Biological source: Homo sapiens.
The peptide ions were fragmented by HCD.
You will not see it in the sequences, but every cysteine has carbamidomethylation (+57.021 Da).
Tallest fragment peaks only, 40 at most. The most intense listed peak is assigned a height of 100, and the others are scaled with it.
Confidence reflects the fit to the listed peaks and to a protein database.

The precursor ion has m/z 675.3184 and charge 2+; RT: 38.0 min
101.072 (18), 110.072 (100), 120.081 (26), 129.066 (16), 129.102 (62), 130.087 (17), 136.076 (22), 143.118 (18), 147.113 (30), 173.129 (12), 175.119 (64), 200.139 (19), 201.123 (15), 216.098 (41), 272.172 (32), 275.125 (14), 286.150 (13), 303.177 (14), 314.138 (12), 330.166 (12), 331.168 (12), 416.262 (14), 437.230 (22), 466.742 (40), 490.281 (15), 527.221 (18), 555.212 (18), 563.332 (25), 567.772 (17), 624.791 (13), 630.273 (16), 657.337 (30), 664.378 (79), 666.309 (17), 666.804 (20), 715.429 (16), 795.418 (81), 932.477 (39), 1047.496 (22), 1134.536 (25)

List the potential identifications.
1) TNSDHMTFLQR [confident, 99%]

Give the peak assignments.
imm. Q = 101.072, imm. H = 110.072, imm. F = 120.081, y1 = 175.119, b2 = 216.098, y2-NH3 = 286.150, y2 = 303.177, y3 = 416.262, y7²⁺ = 466.742, a5 = 527.221, b5 = 555.212, y4 = 563.332, y9²⁺ = 567.772, y10²⁺ = 624.791, y5 = 664.378, prec-H2O²⁺ = 666.309, prec-NH3²⁺ = 666.804, y6 = 795.418, y7 = 932.477, y8 = 1047.496, y9 = 1134.536

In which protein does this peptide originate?
UDP-glucuronosyltransferase 1A4 (UGT1A4, P22310), residues 200 to 210 (shared; other genes: 1).

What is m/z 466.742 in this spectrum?
The peak at m/z 466.742 is y7²⁺: the last 7 residues (HMTFLQR), charge 2+.

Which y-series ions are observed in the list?
y1, y2, y3, y4, y5, y6, y7, y8, y9 and y10.

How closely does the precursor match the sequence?
The error is +2.1 ppm, given a calculated m/z of 675.3170.